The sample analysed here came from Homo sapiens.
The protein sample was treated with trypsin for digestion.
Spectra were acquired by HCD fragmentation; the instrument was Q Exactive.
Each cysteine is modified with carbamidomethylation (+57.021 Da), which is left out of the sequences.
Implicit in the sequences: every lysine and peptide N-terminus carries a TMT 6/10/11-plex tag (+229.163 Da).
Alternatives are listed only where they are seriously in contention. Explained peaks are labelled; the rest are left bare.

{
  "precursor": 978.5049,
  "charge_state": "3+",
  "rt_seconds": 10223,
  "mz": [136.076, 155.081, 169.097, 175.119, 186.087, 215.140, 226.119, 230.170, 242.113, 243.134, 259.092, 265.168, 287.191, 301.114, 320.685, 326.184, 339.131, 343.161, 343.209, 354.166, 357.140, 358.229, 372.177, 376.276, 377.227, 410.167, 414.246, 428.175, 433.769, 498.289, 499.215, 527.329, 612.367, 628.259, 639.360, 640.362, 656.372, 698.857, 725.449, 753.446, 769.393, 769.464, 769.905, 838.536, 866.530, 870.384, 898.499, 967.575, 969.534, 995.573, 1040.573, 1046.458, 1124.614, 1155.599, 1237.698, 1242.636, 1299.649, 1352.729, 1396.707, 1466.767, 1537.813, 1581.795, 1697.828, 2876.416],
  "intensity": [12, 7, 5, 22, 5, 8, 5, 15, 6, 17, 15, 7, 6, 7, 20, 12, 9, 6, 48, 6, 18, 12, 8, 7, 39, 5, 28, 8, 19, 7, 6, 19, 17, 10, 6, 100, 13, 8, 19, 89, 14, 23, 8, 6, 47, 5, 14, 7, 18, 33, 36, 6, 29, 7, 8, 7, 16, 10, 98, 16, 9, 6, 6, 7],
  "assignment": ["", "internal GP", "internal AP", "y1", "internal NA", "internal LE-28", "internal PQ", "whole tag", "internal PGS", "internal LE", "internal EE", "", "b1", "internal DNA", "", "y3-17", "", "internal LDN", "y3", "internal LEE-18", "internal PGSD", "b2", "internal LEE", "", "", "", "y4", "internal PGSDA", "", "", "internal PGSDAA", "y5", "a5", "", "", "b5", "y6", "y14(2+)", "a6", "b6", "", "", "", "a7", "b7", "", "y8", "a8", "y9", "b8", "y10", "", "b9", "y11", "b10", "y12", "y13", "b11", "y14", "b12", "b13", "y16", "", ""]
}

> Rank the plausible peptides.
GAGPQLLEELDNAPGSDAAELELAPAR
Confidence: high, 99%

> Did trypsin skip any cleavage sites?
Missed sites: 0.